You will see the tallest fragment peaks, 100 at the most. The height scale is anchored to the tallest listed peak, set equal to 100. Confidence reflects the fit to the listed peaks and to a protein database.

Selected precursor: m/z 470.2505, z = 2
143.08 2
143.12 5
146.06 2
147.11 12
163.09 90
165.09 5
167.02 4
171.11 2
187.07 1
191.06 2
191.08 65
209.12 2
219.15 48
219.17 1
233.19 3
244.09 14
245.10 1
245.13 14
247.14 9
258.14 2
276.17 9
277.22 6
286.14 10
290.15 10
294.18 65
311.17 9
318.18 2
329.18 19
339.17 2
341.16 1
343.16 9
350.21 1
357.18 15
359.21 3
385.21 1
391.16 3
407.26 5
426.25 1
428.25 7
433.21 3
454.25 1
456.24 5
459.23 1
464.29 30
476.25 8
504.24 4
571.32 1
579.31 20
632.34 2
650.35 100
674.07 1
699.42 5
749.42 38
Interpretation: (carb)-FVADGIFK
Match confidence: 90%
Alternative assignments: none found
PTMs: carbamylation on the N-terminus; Share of listed intensity explained: 74%; Bonds covered: 7 of 7; Order taken from the database: none
Fragment annotation:
ion	m/z
int(VA-CO)	143.12
y1+	147.11
a1+	163.09
int(VA)	171.11
int(AD)	187.07
b1+	191.08
int(ADG)	244.09
y2-H2O+	276.17
int(VAD)	286.14
b2+	290.15
y2+	294.18
int(GIF)	318.18
int(VADG)	343.16
int(ADGI)	357.18
y3+	407.26
int(DGIF)	433.21
y4+	464.29
y5+	579.31
y6-H2O+	632.34
y6+	650.35
y7+	749.42

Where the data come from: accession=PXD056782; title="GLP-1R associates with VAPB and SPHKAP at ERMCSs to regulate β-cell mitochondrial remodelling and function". Sample origin: Rattus norvegicus. Experimental condition: material: beta cell line (insulinoma cells); extract: anti-FLAG co-immunoprecipitate, on-bead tryptic digest. Proteins were proteolysed with trypsin. Run on Q Exactive, fragmented with HCD.